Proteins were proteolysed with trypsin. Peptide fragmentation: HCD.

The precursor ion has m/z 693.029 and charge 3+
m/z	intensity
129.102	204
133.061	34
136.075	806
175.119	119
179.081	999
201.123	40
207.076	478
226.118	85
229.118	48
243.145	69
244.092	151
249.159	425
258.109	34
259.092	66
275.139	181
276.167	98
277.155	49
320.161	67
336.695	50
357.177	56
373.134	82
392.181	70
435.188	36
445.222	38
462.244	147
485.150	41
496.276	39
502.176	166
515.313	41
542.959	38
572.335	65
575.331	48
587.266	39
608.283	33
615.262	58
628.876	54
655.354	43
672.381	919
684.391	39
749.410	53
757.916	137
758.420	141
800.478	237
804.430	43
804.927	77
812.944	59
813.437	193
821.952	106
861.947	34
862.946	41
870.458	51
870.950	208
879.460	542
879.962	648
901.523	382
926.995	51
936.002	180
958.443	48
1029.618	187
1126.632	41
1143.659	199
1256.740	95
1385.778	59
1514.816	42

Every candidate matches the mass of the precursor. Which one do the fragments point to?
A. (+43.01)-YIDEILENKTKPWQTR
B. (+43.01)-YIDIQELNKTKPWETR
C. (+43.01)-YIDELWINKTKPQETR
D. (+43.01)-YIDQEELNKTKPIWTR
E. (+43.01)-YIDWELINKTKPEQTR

Choice D, (+43.01)-YIDQEELNKTKPIWTR.

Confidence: firm
Fragment annotation:
136.075: imm. Y
175.119: y1
179.081: a1
201.123: internal-ID-CO
207.076: b1
229.118: internal-ID
243.145: internal-NK
244.092: internal-DQ
258.109: internal-QE
259.092: internal-EE
276.167: y2
320.161: b2
336.695: y5²⁺
357.177: internal-IDQ
373.134: internal-DQE
435.188: b3
445.222: y3-NH3
462.244: y3
502.176: internal-DQEE
515.313: y8²⁺
572.335: y9²⁺
575.331: y4
628.876: y10²⁺
655.354: y5-NH3
672.381: y5
684.391: y11-H2O²⁺
749.410: y12-NH3²⁺
757.916: y12²⁺
758.420: y12²⁺+i
800.478: y6
812.944: y13-H2O²⁺
813.437: y13-NH3²⁺
821.952: y13²⁺
870.458: y14-H2O²⁺
870.950: y14-NH3²⁺
879.460: y14²⁺
879.962: y14²⁺+i
901.523: y7
926.995: y15-H2O²⁺
936.002: y15²⁺
1029.618: y8
1126.632: y9-NH3
1143.659: y9
1256.740: y10
1385.778: y11
1514.816: y12